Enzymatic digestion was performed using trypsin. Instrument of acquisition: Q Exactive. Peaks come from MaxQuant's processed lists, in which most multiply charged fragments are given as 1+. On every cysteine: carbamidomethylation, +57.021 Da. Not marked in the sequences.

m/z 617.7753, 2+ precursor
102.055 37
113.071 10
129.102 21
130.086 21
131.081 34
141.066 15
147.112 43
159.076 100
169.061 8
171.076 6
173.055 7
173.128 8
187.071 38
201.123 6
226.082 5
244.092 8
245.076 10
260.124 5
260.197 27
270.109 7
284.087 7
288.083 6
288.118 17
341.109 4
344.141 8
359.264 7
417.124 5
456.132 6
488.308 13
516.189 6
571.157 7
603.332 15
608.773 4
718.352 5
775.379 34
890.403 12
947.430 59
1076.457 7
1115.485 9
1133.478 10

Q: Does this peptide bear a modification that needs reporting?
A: None.

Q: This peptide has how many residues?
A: Its length is 12 residues.

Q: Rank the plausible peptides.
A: TGEGDGDDEVIK, probability 99%

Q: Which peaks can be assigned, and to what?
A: 102.055 is imm. E, 129.102 is y1-H2O, 130.086 is y1-NH3, 131.081 is a2, 141.066 is b2-H2O, 147.112 is y1, 159.076 is b2, 169.061 is int. GE-H2O, 173.055 is int. GD, 187.071 is int. GE, 226.082 is int. GEG-H2O, 244.092 is int. GEG, 245.076 is int. DE, 260.124 is a3, 260.197 is y2, 270.109 is b3-H2O, 288.083 is int. DGD, 288.118 is b3, 344.141 is int. DEV, 359.264 is y3, 417.124 is int. GDDE, 488.308 is y4, 603.332 is y5, 608.773 is precursor-H2O²⁺, 718.352 is y6, 775.379 is y7, 890.403 is y8, 947.430 is y9, 1115.485 is y11-H2O